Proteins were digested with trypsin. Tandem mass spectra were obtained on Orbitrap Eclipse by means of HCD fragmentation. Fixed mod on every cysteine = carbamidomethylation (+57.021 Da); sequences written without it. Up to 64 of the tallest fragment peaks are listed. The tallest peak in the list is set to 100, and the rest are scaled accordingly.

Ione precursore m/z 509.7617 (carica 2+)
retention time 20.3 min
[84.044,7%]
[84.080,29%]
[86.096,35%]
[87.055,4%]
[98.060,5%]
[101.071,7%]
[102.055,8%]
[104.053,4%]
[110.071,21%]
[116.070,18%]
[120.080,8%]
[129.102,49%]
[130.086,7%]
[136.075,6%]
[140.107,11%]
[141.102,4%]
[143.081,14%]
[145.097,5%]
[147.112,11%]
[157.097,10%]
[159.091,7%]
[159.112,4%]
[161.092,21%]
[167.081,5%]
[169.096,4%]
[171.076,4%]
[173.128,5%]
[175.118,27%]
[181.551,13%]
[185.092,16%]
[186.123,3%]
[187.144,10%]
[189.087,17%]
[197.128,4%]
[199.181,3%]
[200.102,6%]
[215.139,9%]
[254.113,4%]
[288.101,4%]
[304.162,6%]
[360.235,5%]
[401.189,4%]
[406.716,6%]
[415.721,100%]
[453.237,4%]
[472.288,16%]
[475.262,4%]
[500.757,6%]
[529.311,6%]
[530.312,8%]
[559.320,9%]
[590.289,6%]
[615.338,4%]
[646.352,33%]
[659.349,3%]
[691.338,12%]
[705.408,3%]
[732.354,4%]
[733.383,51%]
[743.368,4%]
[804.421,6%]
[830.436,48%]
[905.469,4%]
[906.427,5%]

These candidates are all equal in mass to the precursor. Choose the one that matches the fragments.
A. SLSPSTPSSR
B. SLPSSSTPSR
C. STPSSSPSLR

It's C: STPSSSPSLR.

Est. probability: 99%
Peak assignments:
mz,ion
415.72,y8^2
733.38,y7
830.44,y8
86.10,imm. L/I
646.35,y6
175.12,y1
161.09,a2
189.09,b2
185.09,int. PS
472.29,y4
157.10,int. PS-CO
559.32,y5
406.72,y8-H2O^2
500.76,parent-H2O^2
167.08,int. PS-H2O
171.08,b2-H2O